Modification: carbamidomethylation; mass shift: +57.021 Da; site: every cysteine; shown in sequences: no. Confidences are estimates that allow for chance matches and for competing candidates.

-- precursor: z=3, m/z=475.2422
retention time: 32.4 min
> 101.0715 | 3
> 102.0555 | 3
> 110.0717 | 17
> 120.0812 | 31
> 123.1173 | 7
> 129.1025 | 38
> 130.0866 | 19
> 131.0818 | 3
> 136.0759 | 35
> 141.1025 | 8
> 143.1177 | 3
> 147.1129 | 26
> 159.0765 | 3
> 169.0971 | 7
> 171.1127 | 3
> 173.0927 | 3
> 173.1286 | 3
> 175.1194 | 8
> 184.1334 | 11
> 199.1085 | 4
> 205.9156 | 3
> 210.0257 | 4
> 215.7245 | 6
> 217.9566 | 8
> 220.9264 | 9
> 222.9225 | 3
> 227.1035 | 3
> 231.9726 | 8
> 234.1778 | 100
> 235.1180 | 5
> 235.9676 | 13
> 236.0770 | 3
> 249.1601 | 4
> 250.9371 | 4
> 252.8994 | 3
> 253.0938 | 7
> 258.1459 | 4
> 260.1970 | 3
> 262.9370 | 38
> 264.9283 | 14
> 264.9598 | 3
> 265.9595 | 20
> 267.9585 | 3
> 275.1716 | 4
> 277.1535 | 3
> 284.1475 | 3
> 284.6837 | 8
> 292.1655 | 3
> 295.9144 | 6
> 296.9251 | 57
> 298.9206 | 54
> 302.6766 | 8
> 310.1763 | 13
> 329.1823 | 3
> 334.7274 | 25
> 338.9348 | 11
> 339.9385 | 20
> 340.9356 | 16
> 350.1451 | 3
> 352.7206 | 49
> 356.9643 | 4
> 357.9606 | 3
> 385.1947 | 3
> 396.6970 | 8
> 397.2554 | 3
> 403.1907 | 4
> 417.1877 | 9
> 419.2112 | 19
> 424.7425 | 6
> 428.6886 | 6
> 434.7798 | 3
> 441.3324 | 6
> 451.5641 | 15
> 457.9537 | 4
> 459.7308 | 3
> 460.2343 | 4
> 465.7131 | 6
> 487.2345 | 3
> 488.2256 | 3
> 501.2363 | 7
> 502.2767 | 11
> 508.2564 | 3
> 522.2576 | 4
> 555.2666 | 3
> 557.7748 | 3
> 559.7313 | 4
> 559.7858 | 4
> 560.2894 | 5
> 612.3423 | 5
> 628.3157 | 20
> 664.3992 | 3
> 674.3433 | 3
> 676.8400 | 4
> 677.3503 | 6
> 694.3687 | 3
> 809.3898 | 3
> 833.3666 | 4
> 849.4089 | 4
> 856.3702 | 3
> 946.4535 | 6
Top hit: APHDNRYFIYK (99%)
Theoretical neutral mass: 1422.7044 Da; Cleavages seen: 7 of 10; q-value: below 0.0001; Species: Ectocarpus siliculosus; Neutral mass: 1422.705 Da; Residues whose order the peaks leave open: N5-F8
Identified fragments:
ion	m/z
y1+	147.1129
y2+	310.1763
y7++	502.2767
y8++	559.7858
y9++	628.3157
y9+++	419.2112
y10++	676.8400
y10+++	451.5641
b2+	169.0971
b8++	501.2363
b9++	557.7748
y1-H2O+	129.1025
y1-NH3+	130.0866
y2-H2O+	292.1655
y4-NH3++	277.1535
a2+	141.1025
int PHD	350.1451
imm. H	110.0717
imm. F	120.0812
imm. Y	136.0759
y8++ iso1	560.2894

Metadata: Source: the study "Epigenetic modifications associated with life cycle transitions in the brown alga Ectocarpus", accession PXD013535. Biological source: Ectocarpus siliculosus. Digestion: trypsin. Fragment spectra were generated by HCD and measured on Q Exactive HF-X.